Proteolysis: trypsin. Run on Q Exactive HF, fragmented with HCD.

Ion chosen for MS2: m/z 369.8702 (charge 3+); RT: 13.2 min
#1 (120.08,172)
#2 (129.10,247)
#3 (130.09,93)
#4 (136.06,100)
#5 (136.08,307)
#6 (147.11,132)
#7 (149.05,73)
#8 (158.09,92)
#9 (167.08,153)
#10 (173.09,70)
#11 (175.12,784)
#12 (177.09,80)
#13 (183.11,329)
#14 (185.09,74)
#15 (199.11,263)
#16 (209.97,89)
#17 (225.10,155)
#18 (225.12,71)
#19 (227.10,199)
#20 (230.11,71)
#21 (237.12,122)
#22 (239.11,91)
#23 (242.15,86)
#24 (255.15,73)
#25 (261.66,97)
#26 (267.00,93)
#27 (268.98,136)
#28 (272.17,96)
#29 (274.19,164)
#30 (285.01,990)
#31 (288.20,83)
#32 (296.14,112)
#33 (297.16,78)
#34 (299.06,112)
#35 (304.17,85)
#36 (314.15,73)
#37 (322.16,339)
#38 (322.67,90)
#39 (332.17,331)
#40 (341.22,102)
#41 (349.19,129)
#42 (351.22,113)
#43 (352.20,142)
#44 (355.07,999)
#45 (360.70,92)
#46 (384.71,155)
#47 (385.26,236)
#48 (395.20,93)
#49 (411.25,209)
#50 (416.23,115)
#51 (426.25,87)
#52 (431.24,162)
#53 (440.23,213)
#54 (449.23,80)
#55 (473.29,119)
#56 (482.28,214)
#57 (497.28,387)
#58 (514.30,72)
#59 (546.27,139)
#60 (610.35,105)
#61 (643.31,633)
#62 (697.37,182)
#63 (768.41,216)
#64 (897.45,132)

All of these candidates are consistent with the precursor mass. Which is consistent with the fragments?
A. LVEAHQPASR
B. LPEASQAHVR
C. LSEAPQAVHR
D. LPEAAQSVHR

LPEASQAHVR, candidate B. b and y ion matches: 1 for A, 10 for B, 4 for C and 8 for D.

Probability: 99%
Fragment matches:
ion	m/z
y1	175.12
y2	274.19
y3	411.25
y4	482.28
y6	697.37
y6 2+	349.19
y7	768.41
y7 2+	384.71
y8	897.45
y8 2+	449.23
y9 3+	332.17
y1-NH3	158.09
y5-NH3 2+	297.16
y8-H2O 2+	440.23